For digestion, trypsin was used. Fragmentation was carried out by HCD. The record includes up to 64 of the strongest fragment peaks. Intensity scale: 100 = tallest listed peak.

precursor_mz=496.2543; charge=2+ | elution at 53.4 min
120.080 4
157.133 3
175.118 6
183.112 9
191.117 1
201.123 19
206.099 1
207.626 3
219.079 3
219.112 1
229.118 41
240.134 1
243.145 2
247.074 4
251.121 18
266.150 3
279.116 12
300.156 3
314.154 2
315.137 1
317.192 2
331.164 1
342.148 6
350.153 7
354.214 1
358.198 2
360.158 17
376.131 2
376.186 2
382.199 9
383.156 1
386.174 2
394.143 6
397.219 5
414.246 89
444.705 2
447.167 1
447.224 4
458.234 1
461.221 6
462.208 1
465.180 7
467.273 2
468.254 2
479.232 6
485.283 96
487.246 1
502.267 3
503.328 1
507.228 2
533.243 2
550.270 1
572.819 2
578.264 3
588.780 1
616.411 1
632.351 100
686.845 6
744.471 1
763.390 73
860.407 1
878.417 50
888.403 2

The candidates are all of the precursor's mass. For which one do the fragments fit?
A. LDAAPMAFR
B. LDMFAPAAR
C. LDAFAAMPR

The answer is B, LDMFAPAAR. The matched b and y ions number 7 for A, 14 for B and 7 for C.

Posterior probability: 99%
Ions assigned: 120.080 imm. F, 175.118 y1, 191.117 int FA-CO, 201.123 a2, 207.626 y4++, 219.079 int DM-CO, 219.112 int FA, 229.118 b2, 240.134 int APA, 243.145 y5++, 247.074 int DM, 251.121 int MF-CO, 279.116 int MF, 317.192 y3, 342.148 b3-H2O, 350.153 int MFA, 360.158 b3, 382.199 y7++, 394.143 int DMF, 397.219 y4-NH3, 414.246 y4, 465.180 int DMFA, 468.254 y5-NH3, 479.232 a4, 485.283 y5, 487.246 p-H2O++, 507.228 b4, 550.270 a5, 578.264 b5, 632.351 y6, 763.390 y7, 860.407 y8-H2O, 878.417 y8